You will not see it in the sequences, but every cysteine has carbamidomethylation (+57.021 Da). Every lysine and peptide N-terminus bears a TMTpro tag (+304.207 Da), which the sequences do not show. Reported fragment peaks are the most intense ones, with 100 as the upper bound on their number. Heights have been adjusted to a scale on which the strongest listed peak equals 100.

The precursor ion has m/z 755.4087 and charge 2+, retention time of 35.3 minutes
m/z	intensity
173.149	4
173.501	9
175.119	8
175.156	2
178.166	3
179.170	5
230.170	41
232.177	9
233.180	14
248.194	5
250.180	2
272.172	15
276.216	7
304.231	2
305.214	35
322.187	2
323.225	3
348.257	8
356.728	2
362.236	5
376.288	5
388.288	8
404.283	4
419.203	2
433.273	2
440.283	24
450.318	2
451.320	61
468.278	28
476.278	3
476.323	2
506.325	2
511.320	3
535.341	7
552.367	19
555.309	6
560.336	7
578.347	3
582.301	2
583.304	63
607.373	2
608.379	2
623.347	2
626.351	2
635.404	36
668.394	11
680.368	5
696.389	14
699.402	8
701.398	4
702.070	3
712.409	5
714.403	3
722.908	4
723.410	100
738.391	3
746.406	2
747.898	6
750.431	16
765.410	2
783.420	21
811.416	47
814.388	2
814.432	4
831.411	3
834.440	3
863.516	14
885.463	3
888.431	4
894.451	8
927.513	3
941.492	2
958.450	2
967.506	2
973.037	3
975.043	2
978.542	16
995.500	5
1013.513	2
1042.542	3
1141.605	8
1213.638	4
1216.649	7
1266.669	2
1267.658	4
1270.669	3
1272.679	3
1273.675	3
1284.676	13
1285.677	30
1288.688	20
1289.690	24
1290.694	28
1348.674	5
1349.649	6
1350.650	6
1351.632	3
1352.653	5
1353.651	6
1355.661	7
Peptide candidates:
  YDIDM(+15.99)TK, very strong
Modifications: oxidation on M5
Molecular formula: C54[13C]14H110N10[15N]4O21S
Calculated monoisotopic mass: 1508.8042 Da
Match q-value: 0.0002
Order taken from the database: none
Ions assigned:
723.410 precursor-CH4SO^2
583.304 b2
451.320 y1
811.416 b4
635.404 y3-CH4SO
305.214 intact tag
468.278 b1
440.283 a1
783.420 a4
552.367 y2
750.431 y4-CH4SO
978.542 y6-CH4SO
696.389 b3
863.516 y5-CH4SO
668.394 a3
699.402 y3
894.451 b5-CH4SO
535.341 y2-NH3
555.309 a2
995.500 b6-CH4SO
814.432 y4
927.513 y5
1042.542 y6
746.406 precursor-H2O^2
958.450 b5

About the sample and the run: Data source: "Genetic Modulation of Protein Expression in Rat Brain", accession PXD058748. The biological material was derived from Rattus norvegicus. Sample details: material: whole brain. The protein sample was treated with trypsin for digestion. Instrument: Orbitrap Fusion; fragmentation: HCD.